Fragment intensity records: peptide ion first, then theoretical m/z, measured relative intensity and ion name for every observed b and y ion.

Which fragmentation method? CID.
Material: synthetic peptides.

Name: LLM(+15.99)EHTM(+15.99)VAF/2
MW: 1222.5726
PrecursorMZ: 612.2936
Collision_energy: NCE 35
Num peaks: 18
227.175 2 b2
237.123 9 y2
336.192 2 y3
374.211 1 b3
444.701 9 b7(2+)
494.236 43 b8(2+)
503.253 1 b4
529.754 100 b9(2+)
555.752 1 y9(2+)
584.275 1 y5
640.312 2 b5
721.334 1 y6
741.360 2 b6
850.376 2 y7
888.395 13 b7
987.464 29 b8
997.412 7 y8
1058.501 17 b9

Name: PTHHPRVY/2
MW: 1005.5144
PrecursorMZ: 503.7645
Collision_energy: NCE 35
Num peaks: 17
182.081 3 y1
199.108 2 b2
237.116 1 b4(2+)
281.150 1 y2
336.167 22 b3
363.693 9 b6(2+)
404.714 90 y6(2+)
413.228 18 b7(2+)
437.251 5 y3
455.238 24 y7(2+)
473.226 44 b4
534.303 100 y4
671.362 81 y5
726.379 2 b6
808.421 11 y6
825.448 2 b7
909.469 2 y7

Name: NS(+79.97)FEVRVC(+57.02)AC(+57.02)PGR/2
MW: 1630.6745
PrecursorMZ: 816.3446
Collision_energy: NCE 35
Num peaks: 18
329.193 2 y3
456.702 3 b7(2+)
488.234 5 y8(2+)
489.224 1 y4
537.768 18 y9(2+)
560.261 2 y5
602.290 8 y10(2+)
652.252 1 b10(2+)
657.228 1 b5
675.824 38 y11(2+)
700.778 1 b11(2+)
720.292 5 y6
759.323 100 y12(2+)
912.398 3 b7
975.461 2 y8
1143.465 2 b9
1303.496 2 b10
1457.570 1 b12

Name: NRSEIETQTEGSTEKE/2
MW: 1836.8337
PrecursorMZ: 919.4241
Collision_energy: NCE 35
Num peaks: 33
271.151 3 b2
276.155 8 y2
358.183 3 b3
405.198 3 y3
440.698 2 y8(2+)
487.226 26 b4
506.246 5 y4
593.278 5 y5
600.310 26 b5
623.289 3 b11(2+)
650.299 41 y6
666.805 3 b12(2+)
717.329 4 b13(2+)
729.353 71 b6
779.342 20 y7
781.850 7 b14(2+)
830.400 33 b7
845.898 11 b15(2+)
862.403 13 y15(2+)
880.389 40 y8
958.459 57 b8
1008.448 7 y9
1059.506 30 b9
1109.496 41 y10
1188.549 100 b10
1238.538 15 y11
1245.571 24 b11
1332.603 26 b12
1351.622 12 y12
1433.650 23 b13
1480.665 2 y13
1562.693 63 b14
1567.697 8 y14

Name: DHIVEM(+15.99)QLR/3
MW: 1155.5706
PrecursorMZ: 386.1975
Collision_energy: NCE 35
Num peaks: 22
175.119 30 y1
183.592 3 b3(2+)
208.634 6 y3(2+)
233.126 3 b4(2+)
253.093 6 b2
282.152 56 y4(2+)
288.203 46 y2
297.648 11 b5(2+)
346.673 25 y5(2+)
366.177 21 b3
371.165 79 b6(2+)
396.208 2 y6(2+)
416.262 100 y3
435.195 21 b7(2+)
452.750 5 y7(2+)
465.246 71 b4
491.737 21 b8(2+)
521.279 10 y8(2+)
563.297 22 y4
594.288 40 b5
741.324 5 b6
869.382 5 b7

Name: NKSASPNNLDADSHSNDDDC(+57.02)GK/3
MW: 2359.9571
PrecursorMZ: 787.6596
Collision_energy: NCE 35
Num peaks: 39
243.145 2 b2
330.177 2 b3
364.165 9 y3
401.214 3 b4
479.192 6 y4
488.246 2 b5
524.193 3 y9(2+)
567.709 14 y10(2+)
594.219 7 y5
625.223 2 y11(2+)
660.742 13 y12(2+)
709.246 4 y6
718.255 3 y13(2+)
726.329 6 b14(2+)
769.845 15 b15(2+)
774.797 2 y14(2+)
823.289 5 y7
826.867 2 b16(2+)
831.818 1 y15(2+)
884.380 6 b17(2+)
888.840 2 y16(2+)
910.321 14 y8
926.469 1 b9
937.366 43 y17(2+)
941.894 8 b18(2+)
980.882 33 y18(2+)
999.407 15 b19(2+)
1016.401 40 y19(2+)
1041.496 8 b10
1047.380 2 y9
1059.917 100 y20(2+)
1079.422 1 b20(2+)
1107.933 2 b21(2+)
1134.412 4 y10
1227.560 6 b12
1249.439 2 y11
1314.592 1 b13
1320.476 4 y12
1435.503 3 y13

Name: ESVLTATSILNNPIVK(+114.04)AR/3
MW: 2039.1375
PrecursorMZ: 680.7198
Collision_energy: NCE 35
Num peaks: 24
246.156 2 y2
316.150 2 b3
399.253 7 y6(2+)
429.234 3 b4
456.275 4 y7(2+)
488.294 4 y3
513.296 14 y8(2+)
530.282 1 b5
569.838 22 y9(2+)
587.362 5 y4
601.319 2 b6
626.380 10 y10(2+)
669.896 24 y11(2+)
700.446 2 y5
720.420 29 y12(2+)
755.939 100 y13(2+)
789.399 2 b8
797.499 11 y6
806.462 54 y14(2+)
863.005 14 y15(2+)
911.542 2 y7
912.539 10 y16(2+)
956.055 1 y17(2+)
1025.585 1 y8

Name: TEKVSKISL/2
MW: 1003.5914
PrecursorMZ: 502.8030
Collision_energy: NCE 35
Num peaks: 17
219.134 26 y2
231.098 17 b2
332.218 4 y3
359.193 10 b3
387.758 100 y7(2+)
393.740 9 b7(2+)
437.256 25 b8(2+)
452.279 7 y8(2+)
458.261 35 b4
460.313 9 y4
545.293 8 b5
547.345 59 y5
646.413 60 y6
673.388 13 b6
774.508 46 y7
786.472 36 b7
873.504 3 b8